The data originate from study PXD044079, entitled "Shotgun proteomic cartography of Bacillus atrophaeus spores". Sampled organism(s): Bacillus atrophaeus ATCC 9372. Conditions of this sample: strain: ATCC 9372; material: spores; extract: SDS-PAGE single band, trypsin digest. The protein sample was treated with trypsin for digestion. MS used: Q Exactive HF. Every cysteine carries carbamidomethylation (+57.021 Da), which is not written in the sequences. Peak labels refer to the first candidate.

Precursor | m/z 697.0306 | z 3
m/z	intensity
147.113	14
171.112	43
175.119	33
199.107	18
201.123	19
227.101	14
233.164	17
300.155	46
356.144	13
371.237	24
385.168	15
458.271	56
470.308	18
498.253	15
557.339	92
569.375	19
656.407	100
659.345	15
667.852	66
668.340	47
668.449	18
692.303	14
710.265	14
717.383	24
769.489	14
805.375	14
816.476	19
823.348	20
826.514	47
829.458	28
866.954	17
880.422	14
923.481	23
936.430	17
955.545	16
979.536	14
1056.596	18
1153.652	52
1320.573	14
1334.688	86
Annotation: 171.112 = GI internal; 175.119 = y1; 199.107 = PT internal; 300.155 = EGI internal; 371.237 = y3; 385.168 = PTEG internal; 458.271 = y4; 498.253 = PTEGI internal; 557.339 = y5; 656.407 = y6; 710.265 = b7; 769.489 = y7; 823.348 = b8; 826.514 = y8; 936.430 = b9; 955.545 = y9; 979.536 = y19(2+); 1056.596 = y10; 1153.652 = y11; 1320.573 = b13
Call: MMGDGFAILPTEGIVVSPVR
Confidence: secure, 99%
Molecular formula: C93H153N23O27S2
Mass error: -2.3 ppm
Share of listed intensity explained: 57%
Organism: Bacillus atrophaeus
Precursor neutral mass: 2088.070 Da